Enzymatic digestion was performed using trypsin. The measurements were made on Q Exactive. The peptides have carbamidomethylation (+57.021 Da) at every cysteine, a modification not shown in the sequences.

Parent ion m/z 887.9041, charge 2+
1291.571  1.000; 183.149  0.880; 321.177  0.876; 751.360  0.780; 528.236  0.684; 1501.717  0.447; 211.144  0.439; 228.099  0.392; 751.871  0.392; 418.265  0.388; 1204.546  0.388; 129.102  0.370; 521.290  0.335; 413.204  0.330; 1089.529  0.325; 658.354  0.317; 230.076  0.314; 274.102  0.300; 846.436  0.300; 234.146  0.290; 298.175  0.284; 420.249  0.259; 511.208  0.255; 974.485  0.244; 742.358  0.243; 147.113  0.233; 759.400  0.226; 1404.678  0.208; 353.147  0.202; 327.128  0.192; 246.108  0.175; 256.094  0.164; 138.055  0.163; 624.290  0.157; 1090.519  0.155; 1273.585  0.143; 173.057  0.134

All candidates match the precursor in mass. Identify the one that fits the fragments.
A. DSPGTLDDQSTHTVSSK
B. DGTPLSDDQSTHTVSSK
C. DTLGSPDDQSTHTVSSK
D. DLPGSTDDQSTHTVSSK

The answer is B. For the b and y ions, the match counts are 11 for A, 17 for B, 11 for C and 11 for D.

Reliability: very strong
Peaks accounted for: 1291.571 (y12), 183.149 (int. PL-CO), 321.177 (y3), 751.360 (y14²⁺), 1501.717 (y14), 211.144 (int. PL), 1204.546 (y11), 129.102 (y1-H2O), 521.290 (y5), 413.204 (int. PLSD), 1089.529 (y10), 658.354 (y6), 274.102 (b3), 846.436 (y8), 234.146 (y2), 298.175 (int. PLS), 420.249 (y4), 974.485 (y9), 742.358 (y7-NH3), 147.113 (y1), 759.400 (y7), 1404.678 (y13), 353.147 (b4-H2O), 246.108 (a3), 256.094 (b3-H2O), 1273.585 (y12-H2O), 173.057 (b2)